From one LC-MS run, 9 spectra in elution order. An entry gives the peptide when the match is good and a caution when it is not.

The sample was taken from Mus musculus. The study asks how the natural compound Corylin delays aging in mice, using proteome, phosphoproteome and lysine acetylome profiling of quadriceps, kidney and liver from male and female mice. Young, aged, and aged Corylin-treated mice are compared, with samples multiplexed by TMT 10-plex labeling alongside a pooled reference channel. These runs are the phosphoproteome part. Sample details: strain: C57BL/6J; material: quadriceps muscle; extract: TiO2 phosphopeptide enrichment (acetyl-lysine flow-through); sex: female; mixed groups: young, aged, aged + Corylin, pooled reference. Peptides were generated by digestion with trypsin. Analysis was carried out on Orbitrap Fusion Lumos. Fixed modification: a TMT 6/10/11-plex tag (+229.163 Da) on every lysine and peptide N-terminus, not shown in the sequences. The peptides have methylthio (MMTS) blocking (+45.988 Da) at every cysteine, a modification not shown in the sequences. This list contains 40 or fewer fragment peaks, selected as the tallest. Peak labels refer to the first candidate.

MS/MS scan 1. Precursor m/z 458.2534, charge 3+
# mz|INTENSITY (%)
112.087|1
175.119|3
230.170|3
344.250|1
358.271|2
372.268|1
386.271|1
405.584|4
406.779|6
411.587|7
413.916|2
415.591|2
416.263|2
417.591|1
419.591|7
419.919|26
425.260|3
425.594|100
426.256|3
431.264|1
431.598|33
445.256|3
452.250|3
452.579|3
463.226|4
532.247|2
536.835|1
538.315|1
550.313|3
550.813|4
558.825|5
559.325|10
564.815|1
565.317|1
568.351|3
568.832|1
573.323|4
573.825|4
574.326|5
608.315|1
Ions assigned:
* 175.119 = y1 +R
* 463.226 = y5
* 386.271 = b1 +R
* 372.268 = b2++ +K
* 532.247 = y6-H3PO4
* 445.256 = y7-H3PO4++
* 406.779 = b3-H3PO4++
* 358.271 = a1
* 425.594 = prec-H3PO4+++
* 452.250 = prec-H2O+++
* 452.579 = prec-NH3+++
* 112.087 = Imm-R-NH3
* 230.170 = tag ion
Peptide candidates:
1) RKS[Phospho]GSGSR | highly likely
Modifications: phosphorylation on S3
Error: -0.4 ppm
Stretches of unproven order: G4-S7

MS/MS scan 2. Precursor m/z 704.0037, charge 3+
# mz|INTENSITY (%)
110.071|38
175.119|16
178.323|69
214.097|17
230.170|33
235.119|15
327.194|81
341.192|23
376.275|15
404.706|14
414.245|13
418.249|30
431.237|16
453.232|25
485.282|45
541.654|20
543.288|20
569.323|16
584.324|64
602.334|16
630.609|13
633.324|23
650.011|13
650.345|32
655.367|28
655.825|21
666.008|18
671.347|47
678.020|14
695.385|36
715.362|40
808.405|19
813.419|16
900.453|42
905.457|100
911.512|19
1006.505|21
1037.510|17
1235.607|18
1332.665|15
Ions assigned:
* 175.119 = y1 +R
* 485.282 = y4 +PVN
* 633.324 = b5
* 813.419 = y8-H3PO4
* 900.453 = y9-H3PO4
* 1037.510 = y10-H3PO4
* 569.323 = b5-CH4SO
* 911.512 = b8-CH4SO
* 671.347 = prec-H3PO4+++
* 110.071 = Imm-H
* 230.170 = tag ion
Peptide candidates:
1) AGAGM[Oxidation]ITQHSSTAS[Phospho]PVNR | more likely than not
2) AGAGM[Oxidation]ITQHSS[Phospho]TASPVNR | less likely
3) AGAGM[Oxidation]ITQHSST[Phospho]ASPVNR | less likely
The peaks do not settle the modification site.
Species: Mus musculus

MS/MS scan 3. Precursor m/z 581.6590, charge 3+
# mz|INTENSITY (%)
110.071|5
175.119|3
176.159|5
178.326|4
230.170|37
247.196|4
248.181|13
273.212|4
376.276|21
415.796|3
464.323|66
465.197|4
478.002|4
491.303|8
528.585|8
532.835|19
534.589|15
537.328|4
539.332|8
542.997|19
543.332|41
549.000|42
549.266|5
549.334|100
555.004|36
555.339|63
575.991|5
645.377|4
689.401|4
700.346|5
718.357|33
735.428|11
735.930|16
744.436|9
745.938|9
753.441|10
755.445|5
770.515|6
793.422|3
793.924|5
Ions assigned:
* 376.276 = y1 +K
* 415.796 = y3++ +PK
* 464.323 = y4++ +P
* 718.357 = b6-H3PO4
* 549.000 = prec-H3PO4+++
* 575.991 = prec-NH3+++
* 230.170 = tag ion
Peptide candidates:
1) SSSASS[Phospho]PPKK | less likely
2) SS[Phospho]SASSPPKK | less likely
3) S[Phospho]SSASSPPKK | less likely
4) SSSAS[Phospho]SPPKK | less likely
The peaks do not settle the modification site.

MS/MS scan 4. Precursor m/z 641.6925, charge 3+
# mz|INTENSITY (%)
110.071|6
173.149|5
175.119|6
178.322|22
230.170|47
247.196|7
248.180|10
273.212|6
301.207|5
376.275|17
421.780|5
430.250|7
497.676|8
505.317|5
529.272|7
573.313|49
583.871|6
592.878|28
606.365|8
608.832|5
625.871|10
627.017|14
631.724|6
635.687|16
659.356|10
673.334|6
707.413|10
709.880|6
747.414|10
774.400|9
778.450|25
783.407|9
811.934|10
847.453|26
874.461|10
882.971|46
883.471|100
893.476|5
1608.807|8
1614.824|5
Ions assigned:
* 376.275 = y1 +K
* 505.317 = y2 +E
* 606.365 = y3 +T
* 707.413 = y4 +T
* 778.450 = y5 +A
* 893.476 = y6 +D
* 625.871 = y7++ +K
* 747.414 = y9++ +NE
* 811.934 = y10++ +E
* 301.207 = b1 +A
* 430.250 = b2 +E
* 673.334 = b4 +NE
* 573.313 = b6++ +KD
* 608.832 = b7++ +A
* 659.356 = b8++ +T
* 709.880 = b9++ +T
* 774.400 = b10++ +E
* 273.212 = a1
* 635.687 = prec-H2O+++
* 230.170 = tag ion
Peptide candidates:
1) AENEKDATTEK | almost certain
Modifications: only the fixed ones
Error: -0.4 ppm
Species: Mus musculus
Stretches of unproven order: N3-E4

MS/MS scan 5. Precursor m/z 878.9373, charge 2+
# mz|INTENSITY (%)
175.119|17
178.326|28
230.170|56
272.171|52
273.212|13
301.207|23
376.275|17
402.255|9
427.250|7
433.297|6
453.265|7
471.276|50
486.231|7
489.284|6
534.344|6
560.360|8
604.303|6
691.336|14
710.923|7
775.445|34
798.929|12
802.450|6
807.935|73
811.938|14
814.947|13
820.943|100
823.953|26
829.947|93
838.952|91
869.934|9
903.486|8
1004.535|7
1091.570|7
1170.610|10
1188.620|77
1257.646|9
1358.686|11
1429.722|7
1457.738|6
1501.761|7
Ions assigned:
* 175.119 = y1 +R
* 604.303 = y6
* 691.336 = y7 +S
* 903.486 = y9 +LV
* 1004.535 = y10 +T
* 1091.570 = y11 +S
* 1188.620 = y12 +P
* 301.207 = b1 +A
* 402.255 = b2 +T
* 486.231 = y5-NH3
* 1170.610 = y12-H2O
* 1257.646 = y13-H3PO4
* 1358.686 = y14-H3PO4
* 471.276 = b3-H3PO4
* 273.212 = a1
* 829.947 = prec-H3PO4++
* 869.934 = prec-H2O++
* 230.170 = tag ion
Peptide candidates:
1) ATS[Phospho]PSTLVSTGPSSR | almost certain
Modifications: phosphorylation on S3
Error: -0.4 ppm
Species: Mus musculus
Stretches of unproven order: L7-V8, T10-S14

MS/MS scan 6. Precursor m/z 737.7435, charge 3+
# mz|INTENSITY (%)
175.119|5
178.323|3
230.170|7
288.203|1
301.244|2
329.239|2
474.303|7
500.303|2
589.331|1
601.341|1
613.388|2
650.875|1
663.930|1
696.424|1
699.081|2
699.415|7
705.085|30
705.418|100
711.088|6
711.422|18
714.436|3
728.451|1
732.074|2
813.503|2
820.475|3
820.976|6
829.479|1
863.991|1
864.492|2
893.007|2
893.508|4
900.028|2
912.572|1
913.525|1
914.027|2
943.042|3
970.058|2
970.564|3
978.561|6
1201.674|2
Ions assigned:
* 175.119 = y1 +R
* 288.203 = y2 +L
* 474.303 = y4 +SV
* 589.331 = y5 +D
* 329.239 = b1 +V
* 500.303 = b3 +GN
* 613.388 = b4 +L
* 714.436 = b5 +T
* 813.503 = b6 +V
* 912.572 = b7 +V
* 663.930 = b9++ +GK
* 728.451 = b10++ +E
* 1201.674 = y9-H3PO4
* 601.341 = y9-H3PO4++
* 650.875 = y10-H3PO4++
* 864.492 = y14-H3PO4++
* 893.007 = y15-H3PO4++
* 696.424 = b5-H2O
* 820.475 = b12-H3PO4++
* 863.991 = b13-H3PO4++
* 913.525 = b14-H3PO4++
* 301.244 = a1
* 705.085 = prec-H3PO4+++
* 732.074 = prec-NH3+++
* 230.170 = tag ion
* 914.027 = b14-H3PO4++ iso1
Peptide candidates:
1) VGNLTVVGKES[Phospho]DSVLR | almost certain
Modifications: phosphorylation on S11
Error: +0.4 ppm
Species: Mus musculus
Stretches of unproven order: G2-N3, G8-K9, S13-V14

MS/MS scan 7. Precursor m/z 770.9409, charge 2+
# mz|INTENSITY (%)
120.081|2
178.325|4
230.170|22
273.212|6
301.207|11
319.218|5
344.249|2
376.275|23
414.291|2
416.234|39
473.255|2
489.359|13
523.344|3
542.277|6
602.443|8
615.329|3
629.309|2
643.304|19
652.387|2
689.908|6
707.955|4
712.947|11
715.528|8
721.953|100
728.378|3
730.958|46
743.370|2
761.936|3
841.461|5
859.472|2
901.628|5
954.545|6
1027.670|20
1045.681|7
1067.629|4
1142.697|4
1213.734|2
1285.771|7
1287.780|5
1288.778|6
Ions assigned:
* 376.275 = y1 +K
* 489.359 = y2 +I
* 602.443 = y3 +I
* 715.528 = y4 +L
* 901.628 = y6 +SV
* 301.207 = b1 +A
* 416.234 = b2 +D
* 473.255 = b3 +G
* 1027.670 = y8-H3PO4
* 1142.697 = y9-H3PO4
* 542.277 = b4-H3PO4
* 629.309 = b5-H3PO4
* 728.378 = b6-H3PO4
* 841.461 = b7-H3PO4
* 954.545 = b8-H3PO4
* 1067.629 = b9-H3PO4
* 273.212 = a1
* 721.953 = prec-H3PO4++
* 761.936 = prec-H2O++
* 230.170 = tag ion
Peptide candidates:
1) ADGS[Phospho]SVLIIK | almost certain
Modifications: phosphorylation on S4
Error: -0.4 ppm
Species: Mus musculus
Stretches of unproven order: S5-V6

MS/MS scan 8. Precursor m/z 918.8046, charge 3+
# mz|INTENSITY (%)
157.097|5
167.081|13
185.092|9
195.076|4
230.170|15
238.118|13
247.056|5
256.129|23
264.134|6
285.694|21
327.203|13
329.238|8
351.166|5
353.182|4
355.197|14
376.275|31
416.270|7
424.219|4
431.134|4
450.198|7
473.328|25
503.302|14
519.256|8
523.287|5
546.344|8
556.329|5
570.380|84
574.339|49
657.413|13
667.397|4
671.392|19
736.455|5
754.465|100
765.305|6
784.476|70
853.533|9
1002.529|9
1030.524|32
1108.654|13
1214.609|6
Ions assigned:
* 376.275 = y1 +K
* 473.328 = y2 +P
* 570.380 = y3 +P
* 285.694 = y3++
* 657.413 = y4 +S
* 754.465 = y5 +P
* 853.533 = y6 +V
* 1108.654 = y9 +PSA
* 329.238 = b1 +V
* 416.270 = b2 +S
* 503.302 = b3 +S
* 574.339 = b4 +A
* 671.392 = b5 +P
* 784.476 = b6 +I
* 1030.524 = b8 +PC
* 1214.609 = b10 +PS
* 736.455 = y5-H2O
* 556.329 = b4-H2O
* 546.344 = a4
* 1002.529 = a8
* 157.097 = internal PS-CO
* 167.081 = internal PS-H2O
* 185.092 = internal PS
* 238.118 = internal SAP-H2O
* 247.056 = internal PC
* 256.129 = internal SAP
* 353.182 = internal PAPS
* 355.197 = internal PSAV
* 424.219 = internal PAPSA
* 523.287 = internal PAPSAV
* 230.170 = tag ion
Peptide candidates:
1) VSSAPIPCPSPS[Phospho]PAPSAVPSPPK | highly likely
2) VSSAPIPCPS[Phospho]PSPAPSAVPSPPK | less likely
The peaks do not settle the modification site.
Modifications: phosphorylation on S12
Error: -0.7 ppm
Species: Mus musculus
Stretches of unproven order: P7-C8, P9-S10, P11-A14, P15-A17

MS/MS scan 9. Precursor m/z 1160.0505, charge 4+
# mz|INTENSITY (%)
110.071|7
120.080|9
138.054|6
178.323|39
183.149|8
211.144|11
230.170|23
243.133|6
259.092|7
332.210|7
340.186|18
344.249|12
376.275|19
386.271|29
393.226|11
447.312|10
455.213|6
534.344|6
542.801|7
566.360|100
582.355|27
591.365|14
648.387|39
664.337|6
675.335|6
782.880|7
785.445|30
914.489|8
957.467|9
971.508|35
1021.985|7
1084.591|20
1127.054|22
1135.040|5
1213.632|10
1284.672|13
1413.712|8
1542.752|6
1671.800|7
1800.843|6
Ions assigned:
* 376.275 = y1 +K
* 447.312 = y2 +A
* 534.344 = y3 +S
* 591.365 = y4 +G
* 648.387 = y5 +G
* 785.445 = y6 +H
* 393.226 = y6++
* 914.489 = y7 +E
* 971.508 = y8 +G
* 1084.591 = y9 +L
* 542.801 = y9++
* 1213.632 = y10 +E
* 1284.672 = y11 +A
* 1413.712 = y12 +E
* 1542.752 = y13 +E
* 1671.800 = y14 +E
* 1800.843 = y15 +E
* 957.467 = y16++ +L
* 1021.985 = y17++ +E
* 1127.054 = y19++ +PL
* 386.271 = b1 +R
* 664.337 = b3 +PT[Phospho]
* 566.360 = b3-H3PO4
* 332.210 = b4-H3PO4++
* 183.149 = internal PL-CO
* 211.144 = internal PL
* 243.133 = internal EL
* 259.092 = internal EE
* 340.186 = internal PLE
* 455.213 = internal ELDP
* 110.071 = Imm-H
* 120.080 = Imm-F
* 230.170 = tag ion
Peptide candidates:
1) RPT[Phospho]PPASGNEMTNFAFELDPLELEEEEAELGEHGGSAK | almost certain
Modifications: phosphorylation on T3
Error: +0.1 ppm
Stretches of unproven order: P2-T3, P4-D19, P20-L21